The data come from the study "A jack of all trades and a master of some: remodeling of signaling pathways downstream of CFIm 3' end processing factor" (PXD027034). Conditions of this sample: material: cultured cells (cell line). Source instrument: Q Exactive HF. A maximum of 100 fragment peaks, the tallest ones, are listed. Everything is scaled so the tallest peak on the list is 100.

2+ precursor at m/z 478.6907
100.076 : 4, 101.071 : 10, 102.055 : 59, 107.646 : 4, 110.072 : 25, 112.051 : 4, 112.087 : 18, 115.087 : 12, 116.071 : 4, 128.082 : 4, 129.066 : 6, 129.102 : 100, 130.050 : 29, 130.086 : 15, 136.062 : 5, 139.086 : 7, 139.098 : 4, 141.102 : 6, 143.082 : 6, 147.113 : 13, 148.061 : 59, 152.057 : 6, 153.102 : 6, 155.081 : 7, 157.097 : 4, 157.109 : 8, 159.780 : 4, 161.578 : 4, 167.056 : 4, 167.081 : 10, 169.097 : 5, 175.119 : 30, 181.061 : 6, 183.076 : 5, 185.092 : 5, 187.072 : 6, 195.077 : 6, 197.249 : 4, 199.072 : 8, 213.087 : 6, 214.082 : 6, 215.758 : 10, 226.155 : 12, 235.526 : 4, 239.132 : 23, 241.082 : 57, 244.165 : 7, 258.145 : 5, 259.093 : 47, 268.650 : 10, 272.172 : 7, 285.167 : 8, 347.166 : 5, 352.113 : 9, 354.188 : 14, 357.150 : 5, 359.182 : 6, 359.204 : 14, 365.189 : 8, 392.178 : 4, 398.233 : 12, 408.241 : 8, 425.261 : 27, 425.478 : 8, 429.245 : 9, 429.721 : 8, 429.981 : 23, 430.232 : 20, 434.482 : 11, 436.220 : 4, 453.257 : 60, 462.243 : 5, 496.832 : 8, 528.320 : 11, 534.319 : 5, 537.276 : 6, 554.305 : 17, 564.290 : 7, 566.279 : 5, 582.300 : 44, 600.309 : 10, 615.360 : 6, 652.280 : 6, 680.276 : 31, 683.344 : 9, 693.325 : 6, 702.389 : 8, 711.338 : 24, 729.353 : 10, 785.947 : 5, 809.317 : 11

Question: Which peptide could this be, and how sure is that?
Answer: GARS(ph)VEEE
ID confidence: 0.99

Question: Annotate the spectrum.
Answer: a2 = 101.071 | imm E = 102.055 | imm R-NH3 = 112.087 | b2 = 129.066 | y1-H2O = 130.050 | y1 = 148.061 | y2-H2O = 259.093 | b3 = 285.167 | b4-H3PO4 = 354.188 | b5-H3PO4 = 453.257 | b6-H3PO4 = 582.300 | a6 = 652.280 | b6 = 680.276 | b7-H3PO4 = 711.338 | b7 = 809.317

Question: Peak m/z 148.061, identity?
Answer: m/z: 148.061 | Ion: y1 | Description: the last residue (E), charge 1+

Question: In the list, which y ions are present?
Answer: y1.